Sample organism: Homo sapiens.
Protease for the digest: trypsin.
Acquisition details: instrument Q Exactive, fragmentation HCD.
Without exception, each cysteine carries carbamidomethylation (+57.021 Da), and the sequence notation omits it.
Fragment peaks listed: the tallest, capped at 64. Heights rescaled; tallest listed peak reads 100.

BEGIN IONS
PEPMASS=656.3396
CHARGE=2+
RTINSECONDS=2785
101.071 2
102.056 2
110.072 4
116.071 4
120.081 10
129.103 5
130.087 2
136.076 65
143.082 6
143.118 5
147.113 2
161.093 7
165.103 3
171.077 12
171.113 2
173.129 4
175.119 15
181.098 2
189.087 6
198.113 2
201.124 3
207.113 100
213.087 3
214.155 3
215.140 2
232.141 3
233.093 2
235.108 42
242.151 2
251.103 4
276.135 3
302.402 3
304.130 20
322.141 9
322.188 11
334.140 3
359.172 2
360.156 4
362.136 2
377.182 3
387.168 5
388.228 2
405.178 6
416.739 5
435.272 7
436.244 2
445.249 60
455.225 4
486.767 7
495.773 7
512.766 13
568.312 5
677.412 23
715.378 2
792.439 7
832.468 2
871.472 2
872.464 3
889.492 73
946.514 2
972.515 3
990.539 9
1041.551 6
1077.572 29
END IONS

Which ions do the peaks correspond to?
175.119 y1 | 322.188 y2 | 435.272 y3 | 677.412 y4 | 792.439 y5 | 889.492 y6 | 445.249 y6^2 | 990.539 y7 | 495.773 y7^2 | 1077.572 y8 | 235.108 b2 | 322.141 b3 | 872.464 y6-NH3 | 436.244 y6-H2O^2 | 486.767 y7-H2O^2 | 304.130 b3-H2O | 405.178 b4-H2O | 207.113 a2 | 161.093 int ST-CO | 171.077 int ST-H2O | 189.087 int ST | 213.087 int PD | 233.093 int YS-H2O | 251.103 int YS | 455.225 int PDK[GG] | 568.312 int PDK[GG]I | 715.378 int PDK[GG]IF | 120.081 immonium F | 136.076 immonium Y

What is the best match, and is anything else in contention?
  AYSTPDK[GG]IFR, probability 99%